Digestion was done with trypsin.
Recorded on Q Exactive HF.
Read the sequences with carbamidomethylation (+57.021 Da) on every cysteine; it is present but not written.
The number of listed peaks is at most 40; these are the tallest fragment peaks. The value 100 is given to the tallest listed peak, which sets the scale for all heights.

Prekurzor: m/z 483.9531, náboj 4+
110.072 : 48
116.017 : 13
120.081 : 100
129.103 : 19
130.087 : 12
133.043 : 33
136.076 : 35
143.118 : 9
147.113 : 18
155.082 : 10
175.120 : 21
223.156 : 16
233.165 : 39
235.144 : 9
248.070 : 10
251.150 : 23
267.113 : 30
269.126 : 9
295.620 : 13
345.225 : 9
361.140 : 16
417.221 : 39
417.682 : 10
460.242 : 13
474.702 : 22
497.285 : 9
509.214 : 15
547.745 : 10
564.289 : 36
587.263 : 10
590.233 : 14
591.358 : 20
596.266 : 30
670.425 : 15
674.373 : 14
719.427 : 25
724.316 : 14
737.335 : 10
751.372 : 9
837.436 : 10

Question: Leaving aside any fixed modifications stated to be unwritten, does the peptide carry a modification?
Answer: No reportable modification.

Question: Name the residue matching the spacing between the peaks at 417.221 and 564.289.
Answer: Observed 147.068, residue mass 147.068, matched to phenylalanine (F).

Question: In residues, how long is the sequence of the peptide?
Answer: Residues: 16.

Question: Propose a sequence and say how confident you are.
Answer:
- HEEGHMLNCTCFGQGR, probability 99%

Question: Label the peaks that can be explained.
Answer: 175.120 y1; 417.221 y4; 564.289 y5; 724.316 y6; 590.233 b5; 295.620 b5(2+); 361.140 b6(2+); 417.682 b7(2+); 474.702 b8(2+); 110.072 imm H; 120.081 imm F; 133.043 imm C(cam)

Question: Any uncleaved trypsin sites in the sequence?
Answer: No missed cleavages.

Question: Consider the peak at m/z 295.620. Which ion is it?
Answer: m/z 295.620 is assigned as b5(2+), that is, the first 5 residues (HEEGH), charge 2+.

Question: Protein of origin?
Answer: Fibronectin (FN1, P02751), residues 535 to 550.